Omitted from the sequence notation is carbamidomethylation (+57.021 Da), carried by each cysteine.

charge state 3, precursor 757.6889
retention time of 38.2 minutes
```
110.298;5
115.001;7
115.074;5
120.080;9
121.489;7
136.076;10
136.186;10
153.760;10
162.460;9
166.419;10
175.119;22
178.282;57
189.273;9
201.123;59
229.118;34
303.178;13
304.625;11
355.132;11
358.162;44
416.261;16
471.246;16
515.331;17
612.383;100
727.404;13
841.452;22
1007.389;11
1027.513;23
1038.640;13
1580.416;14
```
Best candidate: N(deam)IELICQENEGENDPVLQR
Reliability: very high, 98%
Elemental formula: C93H151N27O37S | Mass error: -1.6 ppm | Share of listed intensity explained: 64% | Bonds covered: 11 of 18 | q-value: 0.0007 | Taxon: Homo sapiens | Observed mass: 2270.045 Da
Fragment matches:
```
110.298;5 = ?
115.001;7 = ?
115.074;5 = ?
120.080;9 = ?
121.489;7 = ?
136.076;10 = ?
136.186;10 = ?
153.760;10 = ?
162.460;9 = ?
166.419;10 = ?
175.119;22 = y1+
178.282;57 = ?
189.273;9 = ?
201.123;59 = a2+
229.118;34 = b2+
303.178;13 = y2+
304.625;11 = ?
355.132;11 = ?
358.162;44 = b3+
416.261;16 = y3+
471.246;16 = b4+
515.331;17 = y4+
612.383;100 = y5+
727.404;13 = y6+
841.452;22 = y7+
1007.389;11 = ?
1027.513;23 = y9+
1038.640;13 = ?
1580.416;14 = ?
```

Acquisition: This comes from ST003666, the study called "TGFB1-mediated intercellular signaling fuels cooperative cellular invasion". This one is from Homo sapiens. Conditioned media from leader and follower cultures; label-free LC-MS/MS proteomics on Orbitrap Fusion Lumos, searched against human UniProtKB/Swiss-Prot. The sample: material: conditioned medium; strain: leader subpopulation. Proteins were subjected to digestion with trypsin. Acquisition: HCD on Thermo Orbitrap Fusion Lumos Tribrid.